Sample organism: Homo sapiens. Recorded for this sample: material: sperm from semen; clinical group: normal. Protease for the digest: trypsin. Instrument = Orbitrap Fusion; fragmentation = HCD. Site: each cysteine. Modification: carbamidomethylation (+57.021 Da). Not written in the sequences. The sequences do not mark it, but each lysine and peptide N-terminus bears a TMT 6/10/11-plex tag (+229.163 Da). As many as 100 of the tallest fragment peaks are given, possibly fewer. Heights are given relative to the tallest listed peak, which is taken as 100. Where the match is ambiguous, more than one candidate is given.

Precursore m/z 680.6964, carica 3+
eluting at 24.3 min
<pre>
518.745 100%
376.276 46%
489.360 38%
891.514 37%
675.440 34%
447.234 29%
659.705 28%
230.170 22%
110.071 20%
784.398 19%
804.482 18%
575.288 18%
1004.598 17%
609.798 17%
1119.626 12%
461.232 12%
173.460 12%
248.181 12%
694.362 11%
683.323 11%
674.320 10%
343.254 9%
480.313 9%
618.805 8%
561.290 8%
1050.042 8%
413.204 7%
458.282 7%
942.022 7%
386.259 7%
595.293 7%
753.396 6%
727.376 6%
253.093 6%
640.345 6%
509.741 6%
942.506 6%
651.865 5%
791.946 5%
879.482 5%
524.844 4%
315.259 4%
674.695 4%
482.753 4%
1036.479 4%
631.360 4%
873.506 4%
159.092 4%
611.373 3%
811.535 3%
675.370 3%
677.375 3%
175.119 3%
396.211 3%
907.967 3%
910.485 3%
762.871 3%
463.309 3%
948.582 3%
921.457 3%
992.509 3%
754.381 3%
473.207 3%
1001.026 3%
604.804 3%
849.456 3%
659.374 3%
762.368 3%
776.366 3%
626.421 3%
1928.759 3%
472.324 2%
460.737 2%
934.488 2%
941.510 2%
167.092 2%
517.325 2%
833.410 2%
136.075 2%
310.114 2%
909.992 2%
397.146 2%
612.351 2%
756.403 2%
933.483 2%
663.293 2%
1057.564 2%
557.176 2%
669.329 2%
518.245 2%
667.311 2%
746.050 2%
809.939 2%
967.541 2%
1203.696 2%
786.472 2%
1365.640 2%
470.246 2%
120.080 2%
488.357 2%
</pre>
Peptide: LHCSGHDLSEWLK
How sure: 99%
Modifications: only the fixed ones | Molecular formula: C85[13C]8H144N22[15N]2O25S | Theoretical neutral mass: 2039.0664 Da | Matched intensity: 64% | Bonds covered: 12 of 12 | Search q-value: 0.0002 | Observed mass: 2039.067 Da | Order taken from the database: none
Assigned peaks: b7^2 at 518.745, y1 at 376.276, y2 at 489.360, y5 at 891.514, y3 at 675.440, cleaved tag at 230.170, immonium H at 110.071, b5 at 784.398, y4 at 804.482, b8^2 at 575.288, y6 at 1004.598, b9-18^2 at 609.798, y7 at 1119.626, b6^2 at 461.232, b10^2 at 683.323, b10-18^2 at 674.320, b1 at 343.254, b2 at 480.313, b9^2 at 618.805, b4 at 727.376, int. HD at 253.093, b3 at 640.345, b7-18^2 at 509.741, a1 at 315.259, parent-18^3 at 674.695, b7 at 1036.479, y5-18 at 873.506, immonium W at 159.092, b6 at 921.457, b11^2 at 776.366, int. GHD at 310.114, int. SGHD at 397.146, a3 at 612.351, a5 at 756.403, y4-18 at 786.472, b10 at 1365.640